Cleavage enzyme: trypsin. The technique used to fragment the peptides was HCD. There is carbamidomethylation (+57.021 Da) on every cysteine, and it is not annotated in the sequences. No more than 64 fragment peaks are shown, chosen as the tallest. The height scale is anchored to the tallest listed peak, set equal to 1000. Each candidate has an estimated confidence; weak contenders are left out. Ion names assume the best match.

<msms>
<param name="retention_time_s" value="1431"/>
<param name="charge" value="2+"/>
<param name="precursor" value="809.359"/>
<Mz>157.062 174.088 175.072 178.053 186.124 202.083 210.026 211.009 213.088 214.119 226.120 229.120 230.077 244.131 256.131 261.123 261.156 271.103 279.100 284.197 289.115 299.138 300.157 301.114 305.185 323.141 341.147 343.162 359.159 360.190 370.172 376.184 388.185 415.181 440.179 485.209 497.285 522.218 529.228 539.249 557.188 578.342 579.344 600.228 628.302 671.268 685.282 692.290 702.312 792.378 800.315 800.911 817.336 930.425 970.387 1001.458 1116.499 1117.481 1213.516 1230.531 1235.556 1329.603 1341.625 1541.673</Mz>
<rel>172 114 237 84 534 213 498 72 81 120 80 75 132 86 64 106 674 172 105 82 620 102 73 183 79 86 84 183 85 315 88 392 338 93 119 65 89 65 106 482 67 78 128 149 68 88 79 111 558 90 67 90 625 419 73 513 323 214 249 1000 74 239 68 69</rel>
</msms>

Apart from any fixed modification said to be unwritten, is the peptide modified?
No.

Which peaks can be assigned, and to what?
261.156 -> y2, 376.184 -> y3, 539.249 -> y4, 702.312 -> y5, 817.336 -> y6, 930.425 -> y7, 1001.458 -> y8, 1116.499 -> y9, 1230.531 -> y10, 1329.603 -> y11, 175.072 -> b2, 289.115 -> b3, 388.185 -> b4, 244.131 -> y2-NH3, 359.159 -> y3-NH3, 522.218 -> y4-NH3, 685.282 -> y5-NH3, 800.315 -> y6-NH3, 1213.516 -> y10-NH3, 157.062 -> b2-H2O, 271.103 -> b3-H2O, 370.172 -> b4-H2O, 600.228 -> b6-NH3, 671.268 -> b7-NH3, 261.123 -> a3, 360.190 -> a4, 174.088 -> int SN-CO, 186.124 -> int NV-CO, 202.083 -> int SN, 214.119 -> int NV, 229.120 -> int LD, 230.077 -> int ND, 279.100 -> int DY, 300.157 -> int DAL, 301.114 -> int NDA, 415.181 -> int DALD, 557.188 -> int DYYD

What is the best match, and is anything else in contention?
#1 SSNVNDALDYYDNK: high, 99%

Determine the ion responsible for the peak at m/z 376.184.
The ion y3 accounts for m/z 376.184: the last 3 residues (DNK), charge 1+.

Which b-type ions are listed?
b2, b3 and b4.

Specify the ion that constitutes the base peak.
m/z 1230.531 = y10; the last 10 residues (NDALDYYDNK), charge 1+.

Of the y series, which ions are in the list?
y2, y3, y4, y5, y6, y7, y8, y9, y10 and y11.